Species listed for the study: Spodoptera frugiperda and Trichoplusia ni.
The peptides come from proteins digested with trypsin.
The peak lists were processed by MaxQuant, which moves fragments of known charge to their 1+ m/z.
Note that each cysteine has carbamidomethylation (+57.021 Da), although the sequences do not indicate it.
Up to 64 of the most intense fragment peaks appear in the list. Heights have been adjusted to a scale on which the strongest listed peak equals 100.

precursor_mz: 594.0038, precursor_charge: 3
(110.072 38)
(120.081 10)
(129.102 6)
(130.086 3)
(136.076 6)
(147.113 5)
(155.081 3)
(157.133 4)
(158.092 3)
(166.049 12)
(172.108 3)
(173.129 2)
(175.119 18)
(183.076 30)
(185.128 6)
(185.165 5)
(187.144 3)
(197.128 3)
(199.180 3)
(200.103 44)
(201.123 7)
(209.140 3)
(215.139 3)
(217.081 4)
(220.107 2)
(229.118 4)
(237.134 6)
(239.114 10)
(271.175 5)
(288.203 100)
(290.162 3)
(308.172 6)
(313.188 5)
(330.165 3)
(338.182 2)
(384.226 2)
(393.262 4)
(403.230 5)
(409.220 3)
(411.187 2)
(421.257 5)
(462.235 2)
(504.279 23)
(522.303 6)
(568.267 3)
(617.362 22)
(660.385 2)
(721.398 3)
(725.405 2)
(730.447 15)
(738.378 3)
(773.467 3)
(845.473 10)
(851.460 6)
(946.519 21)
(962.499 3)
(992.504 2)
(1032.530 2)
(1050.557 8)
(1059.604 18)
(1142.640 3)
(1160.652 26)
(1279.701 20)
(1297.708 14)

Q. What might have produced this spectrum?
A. {"AQLAVHTLTDLLTDLR": 0.99}

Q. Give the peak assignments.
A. 110.072 (Imm-H), 157.133 (int(LA-CO)), 158.092 (y1-NH3), 172.108 (a2), 175.119 (y1), 183.076 (b2-NH3), 185.128 (int(LA)), 187.144 (int(TL-CO)), 197.128 (int(TL-H2O)), 200.103 (b2), 201.123 (int(DL-CO)), 209.140 (int(VH-CO)), 215.139 (int(TL)), 217.081 (int(TD)), 229.118 (int(DL)), 237.134 (int(VH)), 239.114 (int(HT)), 271.175 (y2-NH3), 288.203 (y2), 308.172 (int(AVH)), 313.188 (b3), 330.165 (int(LTD)), 338.182 (int(VHT)), 384.226 (b4), 403.230 (y3), 409.220 (int(AVHT)), 421.257 (int(LAVH)), 504.279 (y4), 617.362 (y5), 721.398 (b7), 725.405 (y13-H2O++), 730.447 (y6), 845.473 (y7), 946.519 (y8), 1050.557 (b10), 1059.604 (y9), 1142.640 (y10-H2O), 1160.652 (y10), 1279.701 (y11-H2O), 1297.708 (y11)

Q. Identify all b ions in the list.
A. b2, b3, b4, b7 and b10.